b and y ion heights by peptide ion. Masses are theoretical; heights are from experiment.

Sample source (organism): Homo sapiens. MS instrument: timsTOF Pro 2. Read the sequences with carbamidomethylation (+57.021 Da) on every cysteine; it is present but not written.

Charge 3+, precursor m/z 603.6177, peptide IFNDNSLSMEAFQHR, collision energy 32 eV
261.1598  172 b2
440.2365  999 y3
503.2322  368 y8^2+
559.7742  382 y9^2+
587.3049  510 y4
603.2902  300 y10^2+
604.2725  569 b5
658.3420  468 y5
660.3117  368 y11^2+
717.8251  474 y12^2+
774.8466  569 y13^2+
787.3846  599 y6
848.3808  436 y14^2+
918.4250  282 y7
1005.4571  240 y8
1118.5411  504 y9
1205.5731  222 y10
1319.6161  27 y11
1434.6431  264 y12

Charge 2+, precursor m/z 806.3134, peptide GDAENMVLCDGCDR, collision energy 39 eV
373.1354  368 b4
450.1765  528 y3
487.1783  283 b5
507.1980  570 y4
618.2188  475 b6
622.2250  360 y5
717.2872  199 b7
782.2556  693 y6
830.3713  295 b8
895.3397  616 y7
994.4081  999 y8
1105.4288  218 b10
1125.4486  352 y9
1239.4915  241 y10

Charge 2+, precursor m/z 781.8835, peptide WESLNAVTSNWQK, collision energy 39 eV
275.1714  785 y2
316.1292  165 b2
403.1612  579 b3
461.2507  999 y3
575.2936  730 y4
662.3256  792 y5
701.3253  696 b6
763.3734  765 y6
800.3937  744 b7
862.4418  558 y7
933.4789  958 y8
1047.5217  324 y9
1288.5957  262 b11

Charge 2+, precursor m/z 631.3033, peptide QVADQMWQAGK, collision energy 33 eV
275.1714  551 y3
403.2299  954 y4
414.1983  993 b4
542.2569  608 b5
589.3093  999 y5
673.2974  320 b6
720.3497  807 y6
848.4083  557 y7
859.3767  327 b7
963.4353  378 y8
1034.4724  698 y9

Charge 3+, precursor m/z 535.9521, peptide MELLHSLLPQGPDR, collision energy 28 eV
444.2201  428 y4
572.2787  414 y5
624.3174  572 b5
669.3315  822 y6
673.3830  999 y12^2+
824.4335  404 b7
895.4996  274 y8
937.5176  479 b8

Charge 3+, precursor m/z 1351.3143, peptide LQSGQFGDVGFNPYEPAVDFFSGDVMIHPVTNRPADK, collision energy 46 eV
514.2620  999 b5
661.3304  510 b6
833.3788  673 b8
932.4472  559 b9
989.4687  298 b10
997.5425  638 y9
1016.0095  800 y18^2+
1134.6014  262 y10
1136.5371  475 b11
1207.1021  708 y22^2+
1250.5801  241 b12
1271.6234  751 y23^2+
1347.6328  957 b13
1353.1550  708 y24^2+
1401.6814  666 y25^2+
1510.6962  156 b14